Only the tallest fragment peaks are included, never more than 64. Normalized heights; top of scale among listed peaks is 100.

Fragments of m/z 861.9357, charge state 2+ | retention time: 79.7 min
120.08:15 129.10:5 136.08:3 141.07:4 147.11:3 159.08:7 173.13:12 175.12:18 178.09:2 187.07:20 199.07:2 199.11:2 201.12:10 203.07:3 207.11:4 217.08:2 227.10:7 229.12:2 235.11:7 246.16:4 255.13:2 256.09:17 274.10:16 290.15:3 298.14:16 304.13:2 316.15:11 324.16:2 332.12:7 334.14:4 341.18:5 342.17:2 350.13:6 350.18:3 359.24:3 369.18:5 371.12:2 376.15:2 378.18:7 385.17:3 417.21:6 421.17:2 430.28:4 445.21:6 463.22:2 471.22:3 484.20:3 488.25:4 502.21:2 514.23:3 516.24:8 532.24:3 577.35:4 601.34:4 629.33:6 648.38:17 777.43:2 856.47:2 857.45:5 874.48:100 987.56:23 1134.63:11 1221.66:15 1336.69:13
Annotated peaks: 120.08 [immonium F], 159.08 [a2], 173.13 [int SL-CO], 175.12 [y1], 187.07 [b2], 199.07 [int ES-H2O], 199.11 [int PE-CO], 201.12 [int SL], 203.07 [int DS], 207.11 [int SF-CO], 217.08 [int ES], 227.10 [int PE], 229.12 [int LD], 235.11 [int SF], 246.16 [y2], 256.09 [b3-H2O], 274.10 [b3], 290.15 [int AFA], 298.14 [int PEA], 316.15 [int SLD], 332.12 [int DSF-H2O], 350.13 [int DSF], 359.24 [y3], 369.18 [b4-H2O], 430.28 [y4], 445.21 [int PEAF], 463.22 [int LDSF], 484.20 [b5-H2O], 502.21 [b5], 516.24 [int PEAFA], 577.35 [y5], 629.33 [int PEAFAL], 648.38 [y6], 777.43 [y7], 856.47 [y8-H2O], 857.45 [y8-NH3], 874.48 [y8], 987.56 [y9], 1134.63 [y10], 1221.66 [y11], 1336.69 [y12]
First choice: GESLDSFIPEAFALAR
Conf.: 0.99
Close rivals: n/a
Molecular formula: C78H119N19O25 | Theoretical neutral mass: 1721.8625 Da | Mass error: -3.3 ppm | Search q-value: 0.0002 | Source protein: Protein translocase subunit SecA (secA, Q73LG6) | Species: Treponema denticola | Neutral mass: 1721.857 Da

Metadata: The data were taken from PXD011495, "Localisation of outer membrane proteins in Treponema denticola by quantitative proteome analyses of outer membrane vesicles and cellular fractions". Organism of origin: Treponema denticola ATCC 35405. Conditions of this sample: strain: ATCC 35405. For digestion, trypsin was used. Instrument for these spectra: Q Exactive.